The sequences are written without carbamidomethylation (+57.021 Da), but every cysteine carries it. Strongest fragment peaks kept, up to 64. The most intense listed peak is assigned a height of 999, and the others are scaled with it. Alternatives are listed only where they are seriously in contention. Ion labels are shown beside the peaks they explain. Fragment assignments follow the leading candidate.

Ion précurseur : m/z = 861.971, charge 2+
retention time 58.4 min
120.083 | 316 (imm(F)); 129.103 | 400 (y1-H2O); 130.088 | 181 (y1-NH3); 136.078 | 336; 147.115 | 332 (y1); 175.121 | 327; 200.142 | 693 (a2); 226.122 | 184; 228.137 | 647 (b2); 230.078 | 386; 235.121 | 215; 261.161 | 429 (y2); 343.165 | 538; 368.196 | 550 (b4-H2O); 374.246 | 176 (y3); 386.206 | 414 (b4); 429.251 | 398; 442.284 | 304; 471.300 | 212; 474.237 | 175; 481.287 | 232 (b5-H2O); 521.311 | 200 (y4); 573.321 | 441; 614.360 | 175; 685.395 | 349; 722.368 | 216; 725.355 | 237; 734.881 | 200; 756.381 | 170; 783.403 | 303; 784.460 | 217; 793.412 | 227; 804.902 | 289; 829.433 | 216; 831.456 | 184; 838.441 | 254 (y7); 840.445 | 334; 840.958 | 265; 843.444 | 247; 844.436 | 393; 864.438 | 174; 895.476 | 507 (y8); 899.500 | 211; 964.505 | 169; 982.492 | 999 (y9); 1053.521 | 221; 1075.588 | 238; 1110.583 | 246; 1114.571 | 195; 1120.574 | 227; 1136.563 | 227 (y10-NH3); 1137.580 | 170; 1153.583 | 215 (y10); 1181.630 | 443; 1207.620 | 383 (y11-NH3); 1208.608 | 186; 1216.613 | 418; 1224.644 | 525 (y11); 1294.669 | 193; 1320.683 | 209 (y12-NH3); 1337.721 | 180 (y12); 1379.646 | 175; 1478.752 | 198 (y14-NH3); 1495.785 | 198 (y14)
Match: NLGTIAK[Carbamyl]SGTSEFLNK
Estimated probability: 90%
Alternatives: -
Modified residues: carbamylation on K7
Chemical formula: C74H123N21O26
Monoisotopic mass: 1721.8948 Da
Explained intensity: 44%
Cleavages seen: 11 of 15
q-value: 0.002
Protein: Endoplasmin (HSP90B1, P14625)
Organism: Homo sapiens
Residues the ladder does not order: N1-L2, G3-T4, T10-E12

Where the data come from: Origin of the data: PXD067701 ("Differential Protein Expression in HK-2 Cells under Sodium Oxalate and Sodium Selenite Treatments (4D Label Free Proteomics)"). This sample is of Homo sapiens origin. Sample details: strain: HK-2; material: cells; treatment: sodium oxalate. enzyme=trypsin. Peptides were fragmented with HCD and the spectra were recorded on Q Exactive.